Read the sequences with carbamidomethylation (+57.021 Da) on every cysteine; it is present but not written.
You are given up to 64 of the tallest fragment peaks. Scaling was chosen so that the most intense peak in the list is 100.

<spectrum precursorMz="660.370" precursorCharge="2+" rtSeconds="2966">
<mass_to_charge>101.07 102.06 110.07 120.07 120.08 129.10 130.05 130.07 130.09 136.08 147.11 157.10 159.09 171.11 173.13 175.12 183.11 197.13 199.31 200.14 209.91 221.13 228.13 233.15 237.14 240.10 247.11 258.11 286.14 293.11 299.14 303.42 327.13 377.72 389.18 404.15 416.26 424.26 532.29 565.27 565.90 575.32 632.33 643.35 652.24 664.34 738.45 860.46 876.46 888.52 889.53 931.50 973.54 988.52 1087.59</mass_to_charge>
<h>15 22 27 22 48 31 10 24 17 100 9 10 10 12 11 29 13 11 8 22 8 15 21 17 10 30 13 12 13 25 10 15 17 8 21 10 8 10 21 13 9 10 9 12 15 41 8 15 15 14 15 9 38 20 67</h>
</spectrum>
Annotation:
120.07 → y1 +T
233.15 → y2 +L
157.10 → b2 +VG
286.14 → b3 +E
664.34 → b6 +QLH
860.46 → b8 +PV
973.54 → b9 +L
1087.59 → b10 +N
102.06 → y1-H2O
888.52 → y8-H2O
889.53 → y8-NH3
129.10 → a2
424.26 → int. PVLN
101.07 → Q immonium
110.07 → H immonium
Peptide: VGEQLHPVLNLT
Conf.: near certain
Bond coverage: 7 of 11
Taxon: Mycobacterium tuberculosis
Precursor neutral mass: 1318.725 Da
Termini: one end was not made by the enzyme
Residues the ladder does not order: V1-G2, Q4-H6, P7-V8

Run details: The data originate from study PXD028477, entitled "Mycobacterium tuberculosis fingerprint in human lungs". The study covers Homo sapiens and Mycobacterium tuberculosis H37Rv. Sample conditions: material: exhaled breath condensate; extract: total protein, trypsin digest. Enzymatic digestion was performed using trypsin. Instrument used: Q Exactive HF-X.